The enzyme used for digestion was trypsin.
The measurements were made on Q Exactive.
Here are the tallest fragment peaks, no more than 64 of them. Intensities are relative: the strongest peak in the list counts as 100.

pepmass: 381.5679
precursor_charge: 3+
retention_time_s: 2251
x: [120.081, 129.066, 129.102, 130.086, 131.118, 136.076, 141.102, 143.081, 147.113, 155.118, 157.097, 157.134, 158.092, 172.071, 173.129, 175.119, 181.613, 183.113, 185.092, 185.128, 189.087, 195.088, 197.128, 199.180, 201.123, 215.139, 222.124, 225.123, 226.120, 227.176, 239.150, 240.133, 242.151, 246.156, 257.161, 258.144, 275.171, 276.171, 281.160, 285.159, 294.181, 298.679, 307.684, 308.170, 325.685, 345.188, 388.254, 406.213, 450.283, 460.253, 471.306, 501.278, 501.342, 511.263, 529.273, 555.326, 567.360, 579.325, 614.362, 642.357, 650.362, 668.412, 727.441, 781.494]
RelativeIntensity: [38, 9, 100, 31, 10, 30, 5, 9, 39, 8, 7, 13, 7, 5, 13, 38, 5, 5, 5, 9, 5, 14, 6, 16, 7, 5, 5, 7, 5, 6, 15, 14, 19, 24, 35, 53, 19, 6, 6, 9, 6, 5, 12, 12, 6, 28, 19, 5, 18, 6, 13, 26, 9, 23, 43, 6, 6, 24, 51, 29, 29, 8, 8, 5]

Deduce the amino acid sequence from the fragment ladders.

For the precursor at m/z 381.5679 in charge state 3+, the neutral mass is 1141.682 Da.

Reading from the C-terminal end, the y series starts at water plus a proton (19.018):
y1 147.113: +128.095 = K
y2 275.171: +128.058 = Q
y3 388.254: +113.083 = L/I
y4 501.342: +113.088 = L/I
Final y -> MH+: 641.35 = a gap of unknown composition

Start at 1.007 (a proton) and follow the b series from the N-terminus:
b2 189.087: +188.080 = a gap (could be G + M, or S + T, in either order)
b3 345.188: +156.101 = R
b5 529.273: +184.085 = a gap (could be P + S, in either order)
b6 642.357: +113.084 = L/I

Sequence with mass gaps: [188.080 Da]R[184.085 Da]LLLQK. Leu and Ile weigh the same, so both are written L.

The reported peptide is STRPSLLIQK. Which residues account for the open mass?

The gap of 188.080 is ST, calculated 188.080.
The gap of 184.085 is PS, calculated 184.085.
The whole peptide comes to 1141.682 Da, against 1141.682 measured.

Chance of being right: 99%
Matched peaks: y1 +K 147.113, y2 +Q 275.171, y3 +I 388.254, y4 +L 501.342, b2 +ST 189.087, b3 +R 345.188, b5 +PS 529.273, b6 +L 642.357, y1-H2O 129.102, y1-NH3 130.086, y2-H2O 257.161, y2-NH3 258.144, b5-H2O 511.263, a5 501.278, a6 614.362